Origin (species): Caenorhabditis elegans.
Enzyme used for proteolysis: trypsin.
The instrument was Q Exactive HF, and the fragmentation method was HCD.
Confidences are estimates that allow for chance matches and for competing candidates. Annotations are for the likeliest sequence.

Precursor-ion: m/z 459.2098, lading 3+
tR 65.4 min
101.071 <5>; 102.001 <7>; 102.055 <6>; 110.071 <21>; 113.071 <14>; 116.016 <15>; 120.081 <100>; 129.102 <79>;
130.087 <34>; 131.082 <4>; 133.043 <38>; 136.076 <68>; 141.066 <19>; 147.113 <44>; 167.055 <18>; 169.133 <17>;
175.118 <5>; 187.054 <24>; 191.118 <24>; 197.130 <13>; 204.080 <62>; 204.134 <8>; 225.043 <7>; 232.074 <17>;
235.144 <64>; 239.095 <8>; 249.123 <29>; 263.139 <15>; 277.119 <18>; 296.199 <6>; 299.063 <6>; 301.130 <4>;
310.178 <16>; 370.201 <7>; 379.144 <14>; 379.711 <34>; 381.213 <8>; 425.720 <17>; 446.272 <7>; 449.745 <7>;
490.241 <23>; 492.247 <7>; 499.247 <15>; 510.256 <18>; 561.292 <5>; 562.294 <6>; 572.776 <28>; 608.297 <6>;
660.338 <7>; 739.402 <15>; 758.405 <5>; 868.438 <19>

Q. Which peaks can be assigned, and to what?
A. Imm-F at 120.081 | y_1-H2O at 129.102 | Imm-Y at 136.076 | a_2 at 204.080 | y_1 at 147.113 | a_1 at 133.043 | y_1-NH3 at 130.087 | int(FE-CO) at 249.123 | y_9^2+ at 572.776 | y_8-H2O^2+ at 490.241 | y_7 at 868.438 | y_4 at 510.256 | int(FE) at 277.119 | y_7-H2O^2+ at 425.720 | b_2 at 232.074 | y_2 at 310.178 | y_6 at 739.402 | y_8^2+ at 499.247 | b_3 at 379.144 | y_3 at 381.213 | y_6^2+ at 370.201 | y_4-H2O at 492.247 | Imm-E at 102.055 | y_10^2+ at 608.297

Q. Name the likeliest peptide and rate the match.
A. C[+57.0215]AFEETKEAYK (confidence 99%)

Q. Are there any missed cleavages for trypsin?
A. 1 altogether: after K7.

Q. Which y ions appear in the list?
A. y1, y2, y3, y4, y6, y7, y8, y9 and y10.

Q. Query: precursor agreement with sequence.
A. We calculate m/z 459.2115, so the error is -3.6 ppm.

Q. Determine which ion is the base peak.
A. The identity of the m/z 120.081 peak is Imm-F: the immonium ion of phenylalanine.